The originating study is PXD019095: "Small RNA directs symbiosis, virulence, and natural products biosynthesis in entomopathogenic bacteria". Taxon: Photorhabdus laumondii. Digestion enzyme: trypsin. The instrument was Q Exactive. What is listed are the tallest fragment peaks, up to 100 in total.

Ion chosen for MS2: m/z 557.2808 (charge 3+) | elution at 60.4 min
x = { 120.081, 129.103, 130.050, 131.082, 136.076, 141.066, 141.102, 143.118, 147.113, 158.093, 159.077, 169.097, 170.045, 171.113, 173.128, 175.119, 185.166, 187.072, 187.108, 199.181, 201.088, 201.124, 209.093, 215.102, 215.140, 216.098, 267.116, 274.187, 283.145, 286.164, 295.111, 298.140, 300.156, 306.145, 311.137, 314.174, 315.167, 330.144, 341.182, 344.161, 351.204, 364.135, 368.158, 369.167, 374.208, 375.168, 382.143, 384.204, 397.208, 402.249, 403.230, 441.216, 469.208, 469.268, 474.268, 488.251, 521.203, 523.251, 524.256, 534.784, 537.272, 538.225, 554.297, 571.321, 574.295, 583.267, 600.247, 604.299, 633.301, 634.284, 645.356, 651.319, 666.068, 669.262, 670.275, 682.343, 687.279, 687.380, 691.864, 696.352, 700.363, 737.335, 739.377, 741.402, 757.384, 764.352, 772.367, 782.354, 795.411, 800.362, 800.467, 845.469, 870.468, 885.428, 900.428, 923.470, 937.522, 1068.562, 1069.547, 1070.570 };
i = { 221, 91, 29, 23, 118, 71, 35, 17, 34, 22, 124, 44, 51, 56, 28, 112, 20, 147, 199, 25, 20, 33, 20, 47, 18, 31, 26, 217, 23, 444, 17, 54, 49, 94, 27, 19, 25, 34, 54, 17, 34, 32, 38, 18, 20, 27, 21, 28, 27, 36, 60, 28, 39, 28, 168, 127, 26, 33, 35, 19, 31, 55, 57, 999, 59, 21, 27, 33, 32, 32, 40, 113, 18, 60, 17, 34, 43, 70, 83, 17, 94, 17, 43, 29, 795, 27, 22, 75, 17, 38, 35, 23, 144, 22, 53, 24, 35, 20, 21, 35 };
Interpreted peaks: y1+ +R 175.119; y2+ +V 274.187; y3+ +E 403.230; y4+ +A 474.268; y5+ +P 571.321; y5++ 286.164; y6+ +E 700.363; y7+ +G 757.384; y8+ +I 870.468; b2+ +TG 159.077; b3+ +F 306.145; b4+ +Y 469.208; b5+ +M 600.247; b6+ +S 687.279; b7+ +L 800.362; y1-NH3+ 158.093; y5-NH3+ 554.297; y7-H2O+ 739.377; b2-H2O+ 141.066; b7-H2O+ 782.354; a2+ 131.082; a4+ 441.216; a7+ 772.367; internal PA-CO 141.102; internal IG-CO 143.118; internal PA 169.097; internal IG 171.113; internal SL-CO 173.128; internal GE 187.072; internal AE 201.088; internal SL 201.124; internal YM-CO 267.116; internal FY-CO 283.145; internal YM 295.111; internal EPA 298.140; internal IGE 300.156; internal FY 311.137; internal YMS-H2O 364.135; internal GFY 368.158; internal YMS 382.143; internal IGEP 397.208; imm. F 120.081; imm. Y 136.076; internal GFY isotope 369.167
First choice: TGFYMSLIGEPAEVR
How sure: almost certain
Calculated mass: 1668.8181 Da; Precursor error: +1.5 ppm; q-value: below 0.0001; Source protein: S-ribosylhomocysteine lyase (luxS, Q8KM01); Residues: 85-99; Organism: Photorhabdus laumondii; Measured neutral mass: 1668.821 Da